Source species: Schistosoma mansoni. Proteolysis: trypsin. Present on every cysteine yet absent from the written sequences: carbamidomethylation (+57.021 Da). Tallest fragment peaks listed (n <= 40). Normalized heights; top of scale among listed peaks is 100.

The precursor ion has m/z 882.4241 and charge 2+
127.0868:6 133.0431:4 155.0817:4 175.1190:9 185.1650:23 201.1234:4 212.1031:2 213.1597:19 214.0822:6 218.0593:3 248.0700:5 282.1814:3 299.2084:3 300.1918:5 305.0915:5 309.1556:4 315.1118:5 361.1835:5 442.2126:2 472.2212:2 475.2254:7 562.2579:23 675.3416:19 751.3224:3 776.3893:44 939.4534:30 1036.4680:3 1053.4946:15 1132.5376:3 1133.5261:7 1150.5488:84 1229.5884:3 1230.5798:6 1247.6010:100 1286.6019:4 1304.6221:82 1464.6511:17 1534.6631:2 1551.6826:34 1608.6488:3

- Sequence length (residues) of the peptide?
  Residue count: 16.

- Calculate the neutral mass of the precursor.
  The expression (m/z − 1.00728) × 2 evaluates to 1762.834 Da.

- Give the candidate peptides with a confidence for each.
  VLSCGPPNYTLSNGER [99%]

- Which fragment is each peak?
  175.1190 y1 | 361.1835 y3 | 475.2254 y4 | 562.2579 y5 | 675.3416 y6 | 776.3893 y7 | 939.4534 y8 | 1053.4946 y9 | 1150.5488 y10 | 1247.6010 y11 | 1304.6221 y12 | 1464.6511 y13 | 1551.6826 y14 | 213.1597 b2 | 300.1918 b3 | 1036.4680 y9-NH3 | 1132.5376 y10-H2O | 1133.5261 y10-NH3 | 1229.5884 y11-H2O | 1230.5798 y11-NH3 | 1286.6019 y12-H2O | 1534.6631 y14-NH3 | 282.1814 b3-H2O | 442.2126 b4-H2O | 185.1650 a2 | 127.0868 int GP-CO | 155.0817 int GP | 201.1234 int LS | 212.1031 int PN | 218.0593 int CG | 248.0700 int SC | 305.0915 int SCG | 309.1556 int PPN | 315.1118 int CGP | 472.2212 int PPNY | 133.0431 immonium C(cam)

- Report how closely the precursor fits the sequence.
  From the calculated m/z, 882.4227, an error of +1.6 ppm follows.

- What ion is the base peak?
  The ion observed at m/z 1247.6010 is y11. It represents the last 11 residues (PPNYTLSNGER), charge 1+.

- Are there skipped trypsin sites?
  Zero.